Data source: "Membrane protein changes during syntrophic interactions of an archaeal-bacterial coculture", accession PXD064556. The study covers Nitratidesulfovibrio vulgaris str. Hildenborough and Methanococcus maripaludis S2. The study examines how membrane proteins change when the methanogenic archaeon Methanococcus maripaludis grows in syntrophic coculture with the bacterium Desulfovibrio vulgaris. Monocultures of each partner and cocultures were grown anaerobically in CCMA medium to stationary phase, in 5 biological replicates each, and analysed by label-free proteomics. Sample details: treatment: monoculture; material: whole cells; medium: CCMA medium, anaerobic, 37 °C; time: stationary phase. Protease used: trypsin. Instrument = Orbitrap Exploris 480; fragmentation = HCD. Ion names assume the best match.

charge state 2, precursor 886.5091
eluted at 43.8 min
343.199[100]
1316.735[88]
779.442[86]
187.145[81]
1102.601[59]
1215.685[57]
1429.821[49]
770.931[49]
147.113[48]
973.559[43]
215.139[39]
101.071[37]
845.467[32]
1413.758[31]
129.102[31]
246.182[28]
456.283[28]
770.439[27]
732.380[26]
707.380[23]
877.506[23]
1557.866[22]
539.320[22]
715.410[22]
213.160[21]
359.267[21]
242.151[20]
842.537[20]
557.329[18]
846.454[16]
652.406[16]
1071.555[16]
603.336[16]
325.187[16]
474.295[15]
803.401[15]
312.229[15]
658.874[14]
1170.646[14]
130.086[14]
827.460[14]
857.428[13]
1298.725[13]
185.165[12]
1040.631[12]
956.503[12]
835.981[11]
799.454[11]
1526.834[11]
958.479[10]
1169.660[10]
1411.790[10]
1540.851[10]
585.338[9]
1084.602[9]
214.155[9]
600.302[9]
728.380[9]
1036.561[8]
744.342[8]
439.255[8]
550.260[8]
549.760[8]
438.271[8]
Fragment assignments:
147.113 y1 +K
246.182 y2 +V
359.267 y3 +L
474.295 y4 +D
603.336 y5 +E
732.380 y6 +E
845.467 y7 +L
973.559 y8 +K
1102.601 y9 +E
1215.685 y10 +L
1316.735 y11 +T
658.874 y11++
1429.821 y12 +L
715.410 y12++
1557.866 y13 +Q
779.442 y13++
835.981 y14++ +I
215.139 b2 +TI
343.199 b3 +Q
456.283 b4 +L
557.329 b5 +T
799.454 b7 +LE
1040.631 b9 +KL
585.338 b10++ +E
1298.725 b11 +E
1413.758 b12 +D
707.380 b12++
1526.834 b13 +L
129.102 y1-H2O
130.086 y1-NH3
827.460 y7-H2O
1084.602 y9-H2O
1540.851 y13-NH3
770.439 y13-H2O++
770.931 y13-NH3++
325.187 b3-H2O
438.271 b4-H2O
439.255 b4-NH3
539.320 b5-H2O
652.406 b6-H2O
187.145 a2
877.506 p-H2O++
185.165 LV-CO internal
213.160 LV internal
214.155 IQ-CO internal
242.151 IQ internal
101.071 Q immonium
Best match: TIQLTLEKLEEDLVK
ID confidence: 99%
Alternatives: none
Mods: none
Formula: C79H138N18O27
Calculated mass: 1770.9979 Da
Precursor mass error: +3.3 ppm
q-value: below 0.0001
Protein match: A-type ATP synthase subunit E (atpE, Q6LYF0)
Location: 81-95
Order not shown by the fragments: none